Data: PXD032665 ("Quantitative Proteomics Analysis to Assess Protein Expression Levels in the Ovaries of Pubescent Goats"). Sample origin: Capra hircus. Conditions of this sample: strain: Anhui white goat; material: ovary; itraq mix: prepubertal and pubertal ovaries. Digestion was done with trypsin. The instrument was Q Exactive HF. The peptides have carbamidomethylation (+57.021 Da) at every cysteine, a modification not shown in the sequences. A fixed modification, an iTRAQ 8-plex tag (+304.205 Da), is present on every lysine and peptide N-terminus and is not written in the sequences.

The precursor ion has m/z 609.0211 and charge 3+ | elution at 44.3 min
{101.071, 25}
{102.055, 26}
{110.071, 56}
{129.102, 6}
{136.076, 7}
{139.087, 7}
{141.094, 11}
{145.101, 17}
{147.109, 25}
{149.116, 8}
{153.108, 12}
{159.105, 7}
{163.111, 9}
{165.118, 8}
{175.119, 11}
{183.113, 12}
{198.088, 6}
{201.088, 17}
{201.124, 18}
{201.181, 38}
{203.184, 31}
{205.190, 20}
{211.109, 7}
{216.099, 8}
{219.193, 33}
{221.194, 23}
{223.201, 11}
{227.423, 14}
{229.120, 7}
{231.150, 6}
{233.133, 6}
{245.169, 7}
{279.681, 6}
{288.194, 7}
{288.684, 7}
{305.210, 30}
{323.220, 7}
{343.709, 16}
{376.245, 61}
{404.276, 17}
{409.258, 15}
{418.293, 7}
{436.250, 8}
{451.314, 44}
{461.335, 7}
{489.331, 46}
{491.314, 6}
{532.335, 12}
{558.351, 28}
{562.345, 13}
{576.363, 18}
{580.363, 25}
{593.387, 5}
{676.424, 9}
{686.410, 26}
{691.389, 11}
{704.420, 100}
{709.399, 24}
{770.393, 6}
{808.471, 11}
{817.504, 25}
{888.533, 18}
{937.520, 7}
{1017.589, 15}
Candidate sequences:
1. ALSQLAEVEEK - 0.99
Modified residues: only the fixed ones; Theoretical neutral mass: 1824.0454 Da; Precursor error: -2.2 ppm; Intensity explained: 55%; Bond coverage: 10 of 10; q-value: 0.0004; Order taken from the database: none
Peak labels: 451.314: y1+ | 580.363: y2+ | 709.399: y3+ | 808.471: y4+ | 937.520: y5+ | 376.245: b1+ | 489.331: b2+ | 576.363: b3+ | 704.420: b4+ | 817.504: b5+ | 888.533: b6+ | 1017.589: b7+ | 562.345: y2-H2O+ | 691.389: y3-H2O+ | 558.351: b3-H2O+ | 686.410: b4-H2O+ | 461.335: a2+ | 676.424: a4+ | 183.113: int. LS-H2O | 198.088: int. SQ-H2O | 201.088: int. AE | 201.124: int. LS | 216.099: int. SQ | 101.071: immonium Q | 102.055: immonium E | 305.210: tag ion